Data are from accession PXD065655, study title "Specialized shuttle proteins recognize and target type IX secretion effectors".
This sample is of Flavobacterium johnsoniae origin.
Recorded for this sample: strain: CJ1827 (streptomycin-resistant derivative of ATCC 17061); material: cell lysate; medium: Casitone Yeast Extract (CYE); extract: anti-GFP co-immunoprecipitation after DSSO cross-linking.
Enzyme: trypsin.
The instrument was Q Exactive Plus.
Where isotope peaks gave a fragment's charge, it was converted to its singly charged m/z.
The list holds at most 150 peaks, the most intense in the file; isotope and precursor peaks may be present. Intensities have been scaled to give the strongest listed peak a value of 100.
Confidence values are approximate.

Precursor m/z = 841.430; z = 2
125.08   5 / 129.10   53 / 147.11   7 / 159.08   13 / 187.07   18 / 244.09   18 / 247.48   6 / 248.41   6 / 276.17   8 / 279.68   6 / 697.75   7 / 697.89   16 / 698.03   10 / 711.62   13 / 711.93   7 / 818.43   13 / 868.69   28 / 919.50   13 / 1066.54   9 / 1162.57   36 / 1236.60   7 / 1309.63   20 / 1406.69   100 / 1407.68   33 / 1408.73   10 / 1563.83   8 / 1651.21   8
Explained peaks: 818.43 y(7) | 919.50 y(8) +T | 1162.57 y(10) +NE | 1309.63 y(11) +F | 1406.69 y(12) +P | 276.17 b(2) +FK | 244.09 internal NE
First choice: FKPFNETEVTQSVR
Est. probability: 90%
Elemental formula: C75H116N20O24 | Calculated mass: 1680.8471 Da | Explained intensity: 44% | Cleavages seen: 5 of 13 | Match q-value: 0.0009 | Observed mass: 1680.845 Da | Stretches of unproven order: F1-K2, N5-E6, E8-R14